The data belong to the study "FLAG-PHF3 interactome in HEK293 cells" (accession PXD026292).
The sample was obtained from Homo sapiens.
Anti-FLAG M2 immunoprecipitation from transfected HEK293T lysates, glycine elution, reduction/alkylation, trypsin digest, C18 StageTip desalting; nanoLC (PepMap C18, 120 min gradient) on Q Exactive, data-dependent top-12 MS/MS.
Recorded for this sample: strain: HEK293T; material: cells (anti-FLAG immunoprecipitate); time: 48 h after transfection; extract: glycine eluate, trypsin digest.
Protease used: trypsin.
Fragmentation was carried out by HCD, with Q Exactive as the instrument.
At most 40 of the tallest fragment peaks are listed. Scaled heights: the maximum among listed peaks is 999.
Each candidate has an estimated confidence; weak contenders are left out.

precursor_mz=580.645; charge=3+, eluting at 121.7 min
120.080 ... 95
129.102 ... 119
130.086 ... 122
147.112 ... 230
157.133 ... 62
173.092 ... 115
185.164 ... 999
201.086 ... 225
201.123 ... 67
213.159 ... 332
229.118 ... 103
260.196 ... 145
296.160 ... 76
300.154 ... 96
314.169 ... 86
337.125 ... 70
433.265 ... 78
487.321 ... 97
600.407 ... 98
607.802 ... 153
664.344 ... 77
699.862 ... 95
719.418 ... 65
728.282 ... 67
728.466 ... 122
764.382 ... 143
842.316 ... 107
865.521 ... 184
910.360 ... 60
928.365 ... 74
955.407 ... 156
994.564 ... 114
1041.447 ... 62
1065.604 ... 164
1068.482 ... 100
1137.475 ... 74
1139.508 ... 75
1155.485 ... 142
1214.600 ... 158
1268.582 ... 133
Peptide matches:
- LVEALC[Methylthio]AEHQINLIK [almost certain]
Modified residues: methylthio (MMTS) blocking on C6 | Formula: C76H130N20O22S2 | Calculated mass: 1738.9110 Da | Share of listed intensity explained: 76% | Bonds covered: 12 of 14 | Protein: Small ribosomal subunit protein eS12 (RPS12, P25398) | Neutral mass: 1738.913 Da
Interpreted peaks: 129.102 -> y1-H2O, 130.086 -> y1-NH3, 147.112 -> y1, 173.092 -> int EA-CO, 185.164 -> a2, 201.086 -> int EA, 201.123 -> int VE-CO, 213.159 -> b2, 229.118 -> int VE, 260.196 -> y2, 296.160 -> int EAL-H2O, 300.154 -> int VEA, 314.169 -> int EAL, 433.265 -> y7(2+), 487.321 -> y4, 600.407 -> y5, 607.802 -> y10(2+), 664.344 -> y11(2+), 699.862 -> y12(2+), 728.466 -> y6, 764.382 -> y13(2+), 865.521 -> y7, 994.564 -> y8, 1065.604 -> y9, 1214.600 -> y10